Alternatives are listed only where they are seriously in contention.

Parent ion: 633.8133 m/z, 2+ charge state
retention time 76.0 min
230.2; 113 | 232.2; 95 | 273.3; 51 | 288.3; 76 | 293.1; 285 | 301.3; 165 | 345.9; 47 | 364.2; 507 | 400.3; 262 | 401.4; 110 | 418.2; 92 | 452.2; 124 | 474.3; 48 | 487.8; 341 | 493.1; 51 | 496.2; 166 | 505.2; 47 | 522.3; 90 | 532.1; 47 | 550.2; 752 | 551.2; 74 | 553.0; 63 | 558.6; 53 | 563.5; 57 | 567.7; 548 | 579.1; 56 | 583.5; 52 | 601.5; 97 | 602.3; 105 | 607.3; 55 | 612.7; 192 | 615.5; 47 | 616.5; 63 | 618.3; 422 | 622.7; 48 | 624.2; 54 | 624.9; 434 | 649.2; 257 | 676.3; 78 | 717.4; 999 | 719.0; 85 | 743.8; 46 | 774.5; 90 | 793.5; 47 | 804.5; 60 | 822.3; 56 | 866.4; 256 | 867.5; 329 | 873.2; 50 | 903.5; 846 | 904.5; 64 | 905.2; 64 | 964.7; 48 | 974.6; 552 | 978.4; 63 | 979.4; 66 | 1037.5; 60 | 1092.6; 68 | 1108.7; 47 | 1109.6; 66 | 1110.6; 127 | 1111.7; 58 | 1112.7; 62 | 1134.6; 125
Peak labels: {"y2 +C[Carbamidomethyl]N": 293.1, "y3 +A": 364.2, "y4 +E": 493.1, "y5 +G": 550.2, "y6 +V": 649.2, "b2 +[TMT6plex]-TS": 418.2, "b3 +S": 505.2, "b4 +L": 618.3, "b5 +V": 717.4, "b6 +G": 774.5, "b7 +E": 903.5, "b8 +A": 974.6, "b9 +C[Carbamidomethyl]": 1134.6, "y5-H2O": 532.1, "b2-H2O": 400.3, "p-H2O++": 624.9, "y5 M+1": 551.2, "b7 M+1": 904.5}
Peptide: [TMT6plex]-TSSLVGEAC[Carbamidomethyl]N
Reliability: 99%
PTMs: a TMT 6/10/11-plex tag on the N-terminus and carbamidomethylation on C9
Elemental formula: C48[13C]4H88N13[15N]O20S
Monoisotopic mass: 1265.6125 Da
Precursor mass error: -0.3 ppm
Explained intensity: 56%
Bond coverage: 8 of 9
Organism: Paratrimastix pyriformis
Observed mass: 1265.612 Da
Peptide ends: one end was not made by the enzyme
Order taken from the database: T1-S2

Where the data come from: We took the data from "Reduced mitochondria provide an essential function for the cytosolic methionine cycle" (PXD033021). Sampled organism(s): Paratrimastix pyriformis. Sample details: material: cells; tmt channels: differential centrifugation subcellular fractions (LOPIT). Proteolysis: trypsin. Acquired on Orbitrap Fusion with CID. Fragment tolerance: 0.5 m/z.